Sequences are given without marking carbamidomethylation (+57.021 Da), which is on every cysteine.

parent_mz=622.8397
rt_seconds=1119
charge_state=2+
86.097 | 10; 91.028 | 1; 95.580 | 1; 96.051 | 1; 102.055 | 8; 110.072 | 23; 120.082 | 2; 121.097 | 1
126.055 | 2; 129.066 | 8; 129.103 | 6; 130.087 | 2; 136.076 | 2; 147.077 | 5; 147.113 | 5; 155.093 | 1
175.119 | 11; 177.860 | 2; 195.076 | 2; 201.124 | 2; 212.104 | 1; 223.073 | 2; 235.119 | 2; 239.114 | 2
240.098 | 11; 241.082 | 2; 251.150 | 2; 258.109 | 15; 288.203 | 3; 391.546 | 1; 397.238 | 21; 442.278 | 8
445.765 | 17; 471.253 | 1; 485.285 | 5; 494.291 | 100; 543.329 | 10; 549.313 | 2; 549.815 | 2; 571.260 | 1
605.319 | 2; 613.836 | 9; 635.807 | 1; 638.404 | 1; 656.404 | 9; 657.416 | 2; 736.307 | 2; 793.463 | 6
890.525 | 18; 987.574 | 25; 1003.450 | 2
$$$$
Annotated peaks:
| m/z | ion |
|---|---|
| 175.119 | y1 |
| 288.203 | y2 |
| 442.278 | y4 |
| 543.329 | y5 |
| 656.404 | y6 |
| 793.463 | y7 |
| 397.238 | y7 2+ |
| 890.525 | y8 |
| 445.765 | y8 2+ |
| 987.574 | y9 |
| 494.291 | y9 2+ |
| 258.109 | b2 |
| 638.404 | y6-H2O |
| 485.285 | y9-H2O 2+ |
| 549.313 | y10-H2O 2+ |
| 240.098 | b2-H2O |
| 241.082 | b2-NH3 |
| 571.260 | b5-H2O |
| 102.055 | a1 |
| 613.836 | precursor-H2O 2+ |
| 235.119 | int. PH |
| 251.150 | int. HL |
| 86.097 | immonium L/I |
| 110.072 | immonium H |
| 549.815 | y10-H2O 2+ isotope |
Likeliest peptide: EQPPHLTPGIR 99%
Molecular formula: C55H89N17O16
Error: -2.0 ppm
Explained intensity: 85%
Source protein: Phosphoserine phosphatase (PSPH, P78330)
Position in protein: 82-92
Organism: Homo sapiens
Residues whose order the peaks leave open: E1-Q2, P8-G9

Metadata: Species sampled: Homo sapiens. The sample: run type: fraction series; strain: Hep3B; material: cells; health: hepatocellular carcinoma; method: Q Exactive, data-dependent LC-MS/MS; fraction: fraction 1. Fragmentation type: HCD.